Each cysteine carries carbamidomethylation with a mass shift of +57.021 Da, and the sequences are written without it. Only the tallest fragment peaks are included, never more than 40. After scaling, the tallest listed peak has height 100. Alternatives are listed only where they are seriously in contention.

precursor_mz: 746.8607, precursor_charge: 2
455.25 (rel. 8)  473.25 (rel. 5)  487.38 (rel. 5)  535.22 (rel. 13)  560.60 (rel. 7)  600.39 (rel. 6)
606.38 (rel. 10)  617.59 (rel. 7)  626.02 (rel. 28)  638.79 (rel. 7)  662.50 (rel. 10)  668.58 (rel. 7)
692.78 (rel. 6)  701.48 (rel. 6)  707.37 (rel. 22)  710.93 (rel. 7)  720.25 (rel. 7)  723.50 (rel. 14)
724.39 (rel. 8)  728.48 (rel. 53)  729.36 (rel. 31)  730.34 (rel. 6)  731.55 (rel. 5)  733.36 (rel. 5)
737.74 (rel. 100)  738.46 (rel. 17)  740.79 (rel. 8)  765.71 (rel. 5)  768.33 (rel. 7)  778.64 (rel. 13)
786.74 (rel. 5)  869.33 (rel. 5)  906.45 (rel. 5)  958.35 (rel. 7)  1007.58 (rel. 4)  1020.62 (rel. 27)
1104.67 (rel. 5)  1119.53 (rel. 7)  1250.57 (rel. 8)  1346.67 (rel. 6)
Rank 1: EIMVNQATACDLK
Est. probability: 0.99
Alternative assignments: none
Elemental formula: C61H105N17O22S2
Error: +0.5 ppm
Matched intensity: 52%
Bonds covered: 8 of 12
Measured neutral mass: 1491.707 Da
Order not shown by the fragments: E1-I2, C10-K13
Peak identities: p-H2O^2+ 737.74, y11^2+ 626.02, y9 1020.62, y6 707.37, y4 535.22, y7 778.64, y5 606.38, b4-H2O 455.25, y11 1250.57, y10 1119.53, b9 958.35, b7-H2O 768.33, y8 906.45, b4 473.25, b8-H2O 869.33

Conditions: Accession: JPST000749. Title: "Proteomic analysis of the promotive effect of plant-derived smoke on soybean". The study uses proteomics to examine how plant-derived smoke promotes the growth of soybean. The sample: organism: Glycine max (soybean). Protease: trypsin. MS used: LTQ Orbitrap. The fragment scans are low resolution (about ±0.5 m/z).